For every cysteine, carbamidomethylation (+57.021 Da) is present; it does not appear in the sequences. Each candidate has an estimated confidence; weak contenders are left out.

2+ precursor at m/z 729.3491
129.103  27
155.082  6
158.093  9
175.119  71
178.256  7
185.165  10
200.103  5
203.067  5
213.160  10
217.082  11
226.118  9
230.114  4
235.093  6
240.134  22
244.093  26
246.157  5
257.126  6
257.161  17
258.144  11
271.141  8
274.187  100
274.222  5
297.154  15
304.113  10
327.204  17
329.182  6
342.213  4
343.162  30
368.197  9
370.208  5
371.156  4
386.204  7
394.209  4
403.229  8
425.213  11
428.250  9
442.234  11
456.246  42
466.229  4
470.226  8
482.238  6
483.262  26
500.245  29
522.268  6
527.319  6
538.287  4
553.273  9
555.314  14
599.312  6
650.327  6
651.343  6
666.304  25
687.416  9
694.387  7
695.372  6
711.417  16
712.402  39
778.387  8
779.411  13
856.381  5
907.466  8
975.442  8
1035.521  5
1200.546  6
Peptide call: KEPGAPAQQQTSDT
Chance of being right: 99%
Modifications: none
Calculated mass: 1456.6794 Da
Mass error: +2.9 ppm
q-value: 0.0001
Taxon: Moorella thermoacetica
Measured neutral mass: 1456.684 Da
Annotation: 483.262 -> b5, 240.134 -> b2-H2O, 327.204 -> a3, 779.411 -> b8, 258.144 -> b2, 217.082 -> y2-H2O, 304.113 -> y3-H2O, 975.442 -> y9, 907.466 -> b9, 651.343 -> b7, 1200.546 -> y12, 235.093 -> y2, 1035.521 -> b10, 394.209 -> b4-H2O, 466.229 -> b5-NH3

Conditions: Sample source (organism): Moorella thermoacetica ATCC 39073. Experimental condition: strain: ATCC 39073. Proteins were proteolysed with trypsin. Instrument used: Orbitrap Fusion Lumos. Fragmentation used: HCD.